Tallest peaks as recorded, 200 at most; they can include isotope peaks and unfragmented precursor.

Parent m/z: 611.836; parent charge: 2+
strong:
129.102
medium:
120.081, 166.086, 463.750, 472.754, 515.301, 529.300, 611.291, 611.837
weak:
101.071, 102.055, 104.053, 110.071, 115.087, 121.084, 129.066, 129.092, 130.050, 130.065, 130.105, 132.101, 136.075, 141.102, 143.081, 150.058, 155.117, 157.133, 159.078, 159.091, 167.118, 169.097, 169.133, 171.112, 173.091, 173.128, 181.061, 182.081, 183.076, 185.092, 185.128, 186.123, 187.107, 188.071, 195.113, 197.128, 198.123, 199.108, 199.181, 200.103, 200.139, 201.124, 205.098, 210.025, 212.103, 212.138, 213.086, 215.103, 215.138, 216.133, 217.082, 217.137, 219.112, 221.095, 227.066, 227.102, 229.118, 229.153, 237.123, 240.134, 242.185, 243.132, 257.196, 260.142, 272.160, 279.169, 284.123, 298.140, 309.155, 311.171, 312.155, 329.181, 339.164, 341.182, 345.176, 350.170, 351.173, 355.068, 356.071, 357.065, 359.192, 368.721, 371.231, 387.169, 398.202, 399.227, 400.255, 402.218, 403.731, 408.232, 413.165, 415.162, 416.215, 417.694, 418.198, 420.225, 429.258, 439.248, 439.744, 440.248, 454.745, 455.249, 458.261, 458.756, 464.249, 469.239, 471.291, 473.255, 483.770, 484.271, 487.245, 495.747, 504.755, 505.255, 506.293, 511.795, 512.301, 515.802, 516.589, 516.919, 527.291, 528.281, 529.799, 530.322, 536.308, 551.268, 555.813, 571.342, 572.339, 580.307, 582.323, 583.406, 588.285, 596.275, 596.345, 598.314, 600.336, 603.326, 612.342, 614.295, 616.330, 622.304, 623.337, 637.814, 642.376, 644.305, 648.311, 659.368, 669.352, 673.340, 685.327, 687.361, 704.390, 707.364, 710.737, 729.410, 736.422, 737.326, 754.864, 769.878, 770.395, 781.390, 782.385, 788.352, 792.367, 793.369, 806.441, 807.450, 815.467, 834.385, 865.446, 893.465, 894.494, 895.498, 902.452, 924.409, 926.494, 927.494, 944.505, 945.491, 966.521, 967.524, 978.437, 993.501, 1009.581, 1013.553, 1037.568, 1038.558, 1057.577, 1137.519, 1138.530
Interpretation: [Acetyl]-SAKSAISKEIF [secure]
PTMs: acetylation on the N-terminus; Formula: C55H91N13O18; Explained intensity: 35%; Bond coverage: 10 of 10; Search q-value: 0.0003; Source protein: Syntaxin-binding protein 6 (STXBP6, Q8NFX7); Protein positions: 2-12; Protein's organism: Homo sapiens
Marked peaks:
m/z 102.055: a1+
m/z 120.081: imm F
m/z 121.084: imm F isotope
m/z 130.050: b1+
m/z 166.086: y1+
m/z 173.091: a2+
m/z 183.076: b2-H2O+
m/z 272.160: SAI internal
m/z 279.169: y2+
m/z 311.171: b3-H2O+
m/z 312.155: b3-NH3+
m/z 329.181: b3+
m/z 345.176: SKE internal
m/z 359.192: SAIS internal
m/z 368.721: y6++
m/z 371.231: KEI internal
m/z 398.202: b4-H2O+
m/z 399.227: b8-H2O++
m/z 400.255: KSAI internal
m/z 408.232: b8++
m/z 416.215: b4+
m/z 458.261: ISKE internal
m/z 463.750: b9-H2O++
m/z 464.249: b9-H2O++ isotope
m/z 469.239: b5-H2O+
m/z 472.754: b9++
m/z 473.255: b9++ isotope
m/z 487.245: b5+
m/z 511.795: y9++
m/z 512.301: y9++ isotope
m/z 529.300: b10++
m/z 529.799: b10++ isotope
m/z 536.308: y4+
m/z 572.339: a6+
m/z 582.323: b6-H2O+
m/z 600.336: b6+
m/z 603.326: p-NH3++
m/z 611.837: p++
m/z 612.342: p++ isotope
m/z 623.337: y5+
m/z 659.368: a7+
m/z 669.352: b7-H2O+
m/z 687.361: b7+
m/z 736.422: y6+
m/z 807.450: y7+
m/z 815.467: b8+
m/z 894.494: y8+
m/z 895.498: y8+ isotope
m/z 926.494: b9-H2O+
m/z 927.494: b9-H2O+ isotope
m/z 944.505: b9+
m/z 1057.577: b10+

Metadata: Source organism: Homo sapiens. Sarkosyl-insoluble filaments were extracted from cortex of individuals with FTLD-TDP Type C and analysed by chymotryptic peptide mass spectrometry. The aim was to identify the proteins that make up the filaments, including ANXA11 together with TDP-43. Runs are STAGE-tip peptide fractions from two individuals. Conditions of this sample: material: prefrontal cortex, sarkosyl-insoluble filament extract; clinical group: FTLD-TDP type C; extract: sarkosyl-insoluble, chymotrypsin digest; fraction: 2. The protease used was chymotrypsin. The instrument in this experiment was Q Exactive Plus; ions were fragmented by HCD.